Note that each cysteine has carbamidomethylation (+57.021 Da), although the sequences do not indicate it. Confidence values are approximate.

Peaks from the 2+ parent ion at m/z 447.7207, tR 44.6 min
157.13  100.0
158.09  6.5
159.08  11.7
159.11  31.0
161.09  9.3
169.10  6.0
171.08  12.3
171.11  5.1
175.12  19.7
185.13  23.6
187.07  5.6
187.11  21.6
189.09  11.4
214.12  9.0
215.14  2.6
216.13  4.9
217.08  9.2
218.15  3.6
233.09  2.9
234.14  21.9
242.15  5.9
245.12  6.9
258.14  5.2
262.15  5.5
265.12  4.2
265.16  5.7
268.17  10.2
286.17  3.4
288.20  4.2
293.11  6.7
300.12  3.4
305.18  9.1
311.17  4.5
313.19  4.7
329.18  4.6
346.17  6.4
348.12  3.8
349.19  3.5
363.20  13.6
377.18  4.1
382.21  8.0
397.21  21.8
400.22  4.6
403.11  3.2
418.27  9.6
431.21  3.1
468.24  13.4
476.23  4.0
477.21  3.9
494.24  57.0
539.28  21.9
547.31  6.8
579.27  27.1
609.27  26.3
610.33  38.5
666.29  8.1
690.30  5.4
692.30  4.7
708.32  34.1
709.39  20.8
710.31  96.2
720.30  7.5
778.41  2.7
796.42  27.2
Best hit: AITDMTSR - very high
Modifications: none; Error: -0.9 ppm; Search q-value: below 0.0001; Source protein: NADH dehydrogenase I, M subunit (nuoM, Q5LPT5); Taxon: Ruegeria pomeroyi; Observed mass: 893.427 Da; Residues whose order the peaks leave open: A1-I2
Labelled peaks: {"y1": 175.12, "y2": 262.15, "y3": 363.20, "y4": 494.24, "y5": 609.27, "y6": 710.31, "b2": 185.13, "b3": 286.17, "y1-NH3": 158.09, "y2-NH3": 245.12, "y3-NH3": 346.17, "y4-H2O": 476.23, "y4-NH3": 477.21, "y6-H2O": 692.30, "b3-H2O": 268.17, "a2": 157.13, "internal TS-CO": 161.09, "internal TS-H2O": 171.08, "internal TS": 189.09, "internal IT": 215.14, "internal TD": 217.08, "internal MT": 233.09, "internal TDM": 348.12}
Apparently also in the isolation window: VSVAAAYSK/2 at m/z 448.25, with b2 187.11, y2 234.14, y3 397.21, y4 468.24, y5 539.28, y7 709.39, y8 796.42

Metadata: The study covers Alteromonas macleodii and Ruegeria pomeroyi DSS-3. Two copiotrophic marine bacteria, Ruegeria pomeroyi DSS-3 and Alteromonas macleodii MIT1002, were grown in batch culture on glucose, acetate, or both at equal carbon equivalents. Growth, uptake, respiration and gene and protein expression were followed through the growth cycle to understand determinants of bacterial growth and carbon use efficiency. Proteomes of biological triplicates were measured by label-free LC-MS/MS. The sample: strain: DSS-3; material: cells; medium: acetate. The proteins had been digested by trypsin. Acquisition was done on Orbitrap Fusion.